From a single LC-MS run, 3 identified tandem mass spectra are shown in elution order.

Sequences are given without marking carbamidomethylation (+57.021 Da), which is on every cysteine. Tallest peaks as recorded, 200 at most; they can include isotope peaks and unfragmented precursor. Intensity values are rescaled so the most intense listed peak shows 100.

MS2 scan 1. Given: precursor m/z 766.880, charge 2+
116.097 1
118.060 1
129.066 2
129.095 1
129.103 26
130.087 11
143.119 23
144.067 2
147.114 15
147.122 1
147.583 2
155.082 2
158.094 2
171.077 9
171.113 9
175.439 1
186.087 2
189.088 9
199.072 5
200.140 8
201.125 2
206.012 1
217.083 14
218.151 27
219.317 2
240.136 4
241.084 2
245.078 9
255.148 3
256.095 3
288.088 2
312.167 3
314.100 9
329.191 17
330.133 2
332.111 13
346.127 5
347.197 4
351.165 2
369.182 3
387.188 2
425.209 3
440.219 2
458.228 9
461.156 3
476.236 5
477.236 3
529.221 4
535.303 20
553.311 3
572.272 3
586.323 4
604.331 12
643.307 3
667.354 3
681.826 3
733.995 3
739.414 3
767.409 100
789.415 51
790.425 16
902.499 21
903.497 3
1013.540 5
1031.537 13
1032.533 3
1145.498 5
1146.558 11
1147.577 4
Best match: GLN(deam)TDELGQKEEAK (0.99)
Modifications: deamidation on N3
Peak annotations: 789.415 -> y7+; 218.151 -> y2+; 129.103 -> y1-H2O+; 143.119 -> a2+; 902.499 -> y8+; 790.425 -> y7+ isotope; 147.114 -> y1+; 217.083 -> int N(deam)T; 1031.537 -> y9+; 332.111 -> int N(deam)TD; 604.331 -> y5+; 130.087 -> y1-NH3+; 1146.558 -> y10+; 171.113 -> b2+; 458.228 -> y4-H2O+; 245.078 -> int DE; 314.100 -> int N(deam)TD-H2O; 189.088 -> int N(deam)T-CO; 200.140 -> y2-H2O+; 476.236 -> y4+; 346.127 -> int TDE; 199.072 -> int N(deam)T-H2O; 1013.540 -> y9-H2O+; 347.197 -> y3+; 586.323 -> y5-H2O+; 681.826 -> y12++; 1032.533 -> y9+ isotope; 369.182 -> b4-H2O+; 903.497 -> y8+ isotope; 477.236 -> y4+ isotope; 461.156 -> int N(deam)TDE; 330.133 -> int EEA; 387.188 -> b4+; 158.094 -> int GQ-CO; 201.125 -> y2-NH3+; 186.087 -> int GQ

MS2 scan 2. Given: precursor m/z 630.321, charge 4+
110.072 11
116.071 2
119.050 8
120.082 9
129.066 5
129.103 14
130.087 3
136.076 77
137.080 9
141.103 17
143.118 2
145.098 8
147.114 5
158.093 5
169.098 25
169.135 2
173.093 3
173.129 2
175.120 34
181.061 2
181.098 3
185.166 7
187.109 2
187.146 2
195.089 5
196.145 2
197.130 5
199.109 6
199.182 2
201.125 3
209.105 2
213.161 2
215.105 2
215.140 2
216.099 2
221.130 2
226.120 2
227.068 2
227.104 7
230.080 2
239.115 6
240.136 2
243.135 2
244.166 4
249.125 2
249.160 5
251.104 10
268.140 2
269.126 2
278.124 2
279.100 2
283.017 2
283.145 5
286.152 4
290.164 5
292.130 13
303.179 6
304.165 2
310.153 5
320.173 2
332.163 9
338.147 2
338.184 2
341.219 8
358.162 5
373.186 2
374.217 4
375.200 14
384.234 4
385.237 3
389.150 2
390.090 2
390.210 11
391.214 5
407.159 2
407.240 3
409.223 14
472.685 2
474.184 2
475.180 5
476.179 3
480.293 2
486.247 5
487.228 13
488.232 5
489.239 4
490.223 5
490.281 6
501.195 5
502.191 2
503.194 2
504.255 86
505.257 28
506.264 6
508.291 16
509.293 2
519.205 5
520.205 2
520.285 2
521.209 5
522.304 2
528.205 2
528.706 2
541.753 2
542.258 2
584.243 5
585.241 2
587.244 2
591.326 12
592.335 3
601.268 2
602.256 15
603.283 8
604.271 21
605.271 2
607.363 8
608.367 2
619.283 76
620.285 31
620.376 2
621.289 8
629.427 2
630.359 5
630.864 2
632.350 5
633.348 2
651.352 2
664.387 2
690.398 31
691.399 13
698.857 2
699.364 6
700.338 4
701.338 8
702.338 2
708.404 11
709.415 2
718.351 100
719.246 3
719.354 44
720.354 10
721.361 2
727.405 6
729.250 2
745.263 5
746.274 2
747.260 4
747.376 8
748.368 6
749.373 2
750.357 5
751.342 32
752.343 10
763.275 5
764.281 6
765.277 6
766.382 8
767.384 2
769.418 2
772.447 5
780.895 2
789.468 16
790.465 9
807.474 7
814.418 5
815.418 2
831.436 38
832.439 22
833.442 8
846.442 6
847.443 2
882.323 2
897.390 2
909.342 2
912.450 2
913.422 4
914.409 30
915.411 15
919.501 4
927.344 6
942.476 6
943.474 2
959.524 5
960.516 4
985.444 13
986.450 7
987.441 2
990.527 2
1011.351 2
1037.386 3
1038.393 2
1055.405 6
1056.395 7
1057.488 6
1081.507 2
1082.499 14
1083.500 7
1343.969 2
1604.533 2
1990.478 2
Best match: KTATQTGHTLLEDYQIVDNSQR (0.90)
Modifications: none
Peak annotations: 718.351 -> y6+; 504.255 -> y4+; 136.076 -> imm Y; 619.283 -> y5+; 719.354 -> y6+ isotope; 831.436 -> y7+; 175.120 -> y1+; 620.285 -> y5+ isotope; 505.257 -> y4+ isotope; 832.439 -> y7+ isotope; 602.256 -> y5-NH3+; 409.223 -> int GHTL; 487.228 -> y4-NH3+; 292.130 -> int YQ; 110.072 -> imm H; 390.210 -> y3+; 251.104 -> int DY-CO; 720.354 -> y6+ 2nd isotope; 137.080 -> imm Y isotope; 621.289 -> y5+ 2nd isotope; 145.098 -> int TA-CO; 341.219 -> int QIV; 833.442 -> y7+ 2nd isotope; 185.166 -> int IV-CO; 942.476 -> y8-NH3+; 239.115 -> int HT; 303.179 -> y2+; 506.264 -> y4+ 2nd isotope; 391.214 -> y3+ isotope; 197.130 -> int TL-H2O; 486.247 -> y4-H2O+; 195.089 -> int GH; 358.162 -> int LED; 158.093 -> y1-NH3+; 488.232 -> y4-NH3+ isotope; 700.338 -> y6-H2O+; 286.152 -> y2-NH3+; 173.093 -> int TA; 698.857 -> b13++; 215.105 -> int VD; 215.140 -> int TL; 407.159 -> int DYQ; 243.135 -> int LE; 213.161 -> int IV; 279.100 -> int DY; 721.361 -> y6+ 3rd isotope; 520.285 -> b10++; 601.268 -> y5-H2O+; 187.146 -> int TL-CO; 943.474 -> y8-NH3+ isotope; 230.080 -> int DN; 216.099 -> int SQ; 187.109 -> int VD-CO; 373.186 -> y3-NH3+

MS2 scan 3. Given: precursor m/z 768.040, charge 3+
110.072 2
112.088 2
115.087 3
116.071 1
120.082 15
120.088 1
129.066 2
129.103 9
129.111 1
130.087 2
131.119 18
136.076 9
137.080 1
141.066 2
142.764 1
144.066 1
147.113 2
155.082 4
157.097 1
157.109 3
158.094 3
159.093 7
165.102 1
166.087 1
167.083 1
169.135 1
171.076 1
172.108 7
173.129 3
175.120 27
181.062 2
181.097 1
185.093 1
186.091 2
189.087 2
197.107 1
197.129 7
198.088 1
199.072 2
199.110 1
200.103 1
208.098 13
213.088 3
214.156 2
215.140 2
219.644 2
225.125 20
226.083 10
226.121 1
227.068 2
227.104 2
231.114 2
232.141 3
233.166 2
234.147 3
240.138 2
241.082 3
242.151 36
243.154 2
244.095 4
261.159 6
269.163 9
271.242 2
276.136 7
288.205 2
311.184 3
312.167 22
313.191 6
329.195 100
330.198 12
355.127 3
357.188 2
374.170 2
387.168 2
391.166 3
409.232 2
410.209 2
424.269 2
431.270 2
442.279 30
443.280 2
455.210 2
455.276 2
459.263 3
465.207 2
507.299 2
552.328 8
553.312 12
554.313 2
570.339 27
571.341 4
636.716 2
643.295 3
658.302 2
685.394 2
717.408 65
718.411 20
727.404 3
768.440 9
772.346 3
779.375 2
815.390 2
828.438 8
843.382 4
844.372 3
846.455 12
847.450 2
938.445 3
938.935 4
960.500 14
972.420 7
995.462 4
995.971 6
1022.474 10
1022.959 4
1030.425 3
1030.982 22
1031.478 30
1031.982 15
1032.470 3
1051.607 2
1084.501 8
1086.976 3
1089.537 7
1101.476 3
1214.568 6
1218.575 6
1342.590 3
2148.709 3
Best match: LQANWN(deam)RAEEENEFQIPGR (0.85); or LQAN(deam)WNRAEEENEFQIPGR (0.15)
These differ only in where the modification sits.
Modifications: deamidation on N6
Peak annotations, taking the likeliest candidate: 329.195 -> y3+; 717.408 -> y6+; 242.151 -> b2+; 442.279 -> y4+; 1031.478 -> y17++ isotope; 570.339 -> y5+; 175.120 -> y1+; 312.167 -> y3-NH3+; 1030.982 -> y17++; 718.411 -> y6+ isotope; 225.125 -> b2-NH3+; 1031.982 -> y17++ 2nd isotope; 120.082 -> imm F; 960.500 -> y8+; 553.312 -> y5-NH3+; 330.198 -> y3+ isotope; 846.455 -> y7+; 1022.474 -> y17-NH3++; 226.083 -> int EN-H2O; 828.438 -> y7-H2O+; 172.108 -> int QA-CO; 276.136 -> int FQ; 1089.537 -> y9+; 159.093 -> imm W; 995.971 -> y16++ isotope; 313.191 -> b3+; 1218.575 -> y10+; 155.082 -> int PG; 244.095 -> int EN; 995.462 -> y16++; 571.341 -> y5+ isotope; 938.445 -> y15++; 158.094 -> y1-NH3+; 311.184 -> y3-H2O+; 232.141 -> y2+; 391.166 -> int NEF; 157.109 -> y1-H2O+; 554.313 -> y5-NH3+ isotope; 779.375 -> y13-NH3++; 243.154 -> b2+ isotope; 214.156 -> a2+; 443.280 -> y4+ isotope; 357.188 -> int RAE; 112.088 -> imm R-NH3; 424.269 -> y4-H2O+; 410.209 -> b4-NH3+; 200.103 -> int QA; 165.102 -> y3++

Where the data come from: The sample was taken from Homo sapiens. enzyme=trypsin. Fragmentation was done with HCD.